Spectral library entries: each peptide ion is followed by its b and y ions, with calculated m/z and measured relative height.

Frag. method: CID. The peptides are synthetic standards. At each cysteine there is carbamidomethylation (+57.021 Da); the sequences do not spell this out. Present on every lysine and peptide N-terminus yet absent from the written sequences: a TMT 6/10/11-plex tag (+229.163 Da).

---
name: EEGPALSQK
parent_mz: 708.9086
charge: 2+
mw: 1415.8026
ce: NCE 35
masses: [359.2128, 376.2757, 436.7738, 465.2845, 488.2554, 504.3343, 529.8058, 545.2769, 591.3663, 642.3297, 704.4504, 713.3668, 775.4875, 826.4508, 872.5403, 913.4828, 929.5618, 1041.5414, 1058.6044]
heights: [42, 39, 3, 1, 82, 24, 2, 39, 70, 10, 2, 18, 8, 47, 46, 16, 100, 23, 38]
ann: ["b1", "y1", "y6^2+", "y7^2+", "b2", "y2", "y8^2+", "b3", "y3", "b4", "y4", "b5", "y5", "b6", "y6", "b7", "y7", "b8", "y8"]

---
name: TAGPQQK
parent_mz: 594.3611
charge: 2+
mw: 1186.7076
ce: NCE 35
masses: [331.2179, 365.2265, 376.2757, 402.2550, 429.2558, 459.2765, 504.3343, 556.3292, 632.3929, 684.3878, 729.4457, 786.4671, 812.4464, 857.5042]
heights: [41, 6, 44, 60, 1, 48, 25, 4, 5, 18, 60, 100, 30, 86]
ann: ["b1", "y4^2+", "y1", "b2", "y6^2+", "b3", "y2", "b4", "y3", "b5", "y4", "y5", "b6", "y6"]

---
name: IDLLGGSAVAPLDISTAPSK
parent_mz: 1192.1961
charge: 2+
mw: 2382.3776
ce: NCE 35
masses: [343.2543, 376.2757, 458.2812, 463.3078, 560.3605, 571.3653, 631.3976, 684.4493, 714.4190, 732.4453, 741.4708, 798.4922, 819.4774, 885.5243, 932.5614, 956.5614, 1047.5884, 1055.6299, 1126.6670, 1160.6724, 1223.7197, 1257.7252, 1328.7623, 1336.8037, 1427.8307, 1451.8307, 1498.8678, 1564.9148, 1585.8999, 1642.9213, 1651.9468, 1699.9427, 1752.9945, 1813.0269, 1824.0316, 1926.1110]
heights: [1, 7, 29, 3, 68, 18, 16, 23, 1, 9, 13, 12, 26, 21, 51, 36, 12, 83, 100, 4, 1, 82, 54, 6, 17, 33, 11, 11, 5, 8, 5, 17, 4, 5, 16, 7]
ann: ["b1", "y1", "b2", "y2", "y3", "b3", "y4", "b4", "y12^2+", "y5", "b5", "b6", "y6", "b7", "y7", "b8", "y8", "b9", "b10", "y9", "b11", "y10", "y11", "b12", "y12", "b13", "y13", "b14", "y14", "y15", "b15", "y16", "b16", "y17", "b17", "y18"]

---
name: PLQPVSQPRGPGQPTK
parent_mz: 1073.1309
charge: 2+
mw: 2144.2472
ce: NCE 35
masses: [376.2757, 440.3070, 568.3656, 574.3762, 665.4184, 691.3911, 759.4562, 764.4868, 786.4464, 789.4517, 834.9728, 851.5188, 853.4810, 856.5090, 885.4966, 913.5305, 979.5774, 1166.6843, 1232.7313, 1289.7527, 1294.7429, 1381.7749, 1443.8269, 1480.8434, 1571.8855, 1577.8961, 1705.9547, 1769.9860, 1819.0387]
heights: [5, 17, 53, 17, 3, 2, 2, 11, 7, 15, 2, 8, 5, 7, 5, 14, 19, 35, 9, 5, 4, 20, 3, 4, 16, 100, 11, 3, 4]
ann: ["y1", "b2", "b3", "y3", "b4", "y11^2+", "y5", "b5", "b13^2+", "y13^2+", "b14^2+", "b6", "y14^2+", "y6", "b15^2+", "y7", "b7", "y9", "b9", "b10", "y10", "y11", "b12", "y12", "b13", "y13", "y14", "b15", "y15"]